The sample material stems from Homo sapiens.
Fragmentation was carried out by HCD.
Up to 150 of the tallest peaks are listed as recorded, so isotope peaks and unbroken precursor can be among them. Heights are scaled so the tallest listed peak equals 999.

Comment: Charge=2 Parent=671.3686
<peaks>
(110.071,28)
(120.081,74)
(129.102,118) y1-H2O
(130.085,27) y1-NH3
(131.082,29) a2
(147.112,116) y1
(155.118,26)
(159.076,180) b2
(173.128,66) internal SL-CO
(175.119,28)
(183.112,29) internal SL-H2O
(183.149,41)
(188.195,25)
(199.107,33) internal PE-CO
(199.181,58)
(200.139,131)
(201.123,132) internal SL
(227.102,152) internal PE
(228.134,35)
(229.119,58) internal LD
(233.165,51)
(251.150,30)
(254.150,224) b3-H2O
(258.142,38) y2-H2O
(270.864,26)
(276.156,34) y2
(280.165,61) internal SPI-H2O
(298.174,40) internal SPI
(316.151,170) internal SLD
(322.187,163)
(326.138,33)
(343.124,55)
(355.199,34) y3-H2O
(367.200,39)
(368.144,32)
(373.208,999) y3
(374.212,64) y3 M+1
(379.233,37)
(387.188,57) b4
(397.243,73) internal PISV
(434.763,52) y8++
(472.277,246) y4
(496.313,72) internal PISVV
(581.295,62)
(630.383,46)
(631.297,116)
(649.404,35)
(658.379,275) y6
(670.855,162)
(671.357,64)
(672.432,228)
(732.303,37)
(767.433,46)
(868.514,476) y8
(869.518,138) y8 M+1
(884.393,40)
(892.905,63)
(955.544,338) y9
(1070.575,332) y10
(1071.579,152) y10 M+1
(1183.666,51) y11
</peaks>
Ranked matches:
  ASLDSPISVVPEK	0.99
Calculated monoisotopic mass: 1340.7187 Da
Precursor error: +2.9 ppm
Intensity explained: 73%
From protein: Protein FAM221B (FAM221B, A6H8Z2)
Protein positions: 92-104
Precursor neutral mass: 1340.723 Da
Stretches of unproven order: A1-S2, P6-I7, S8-V9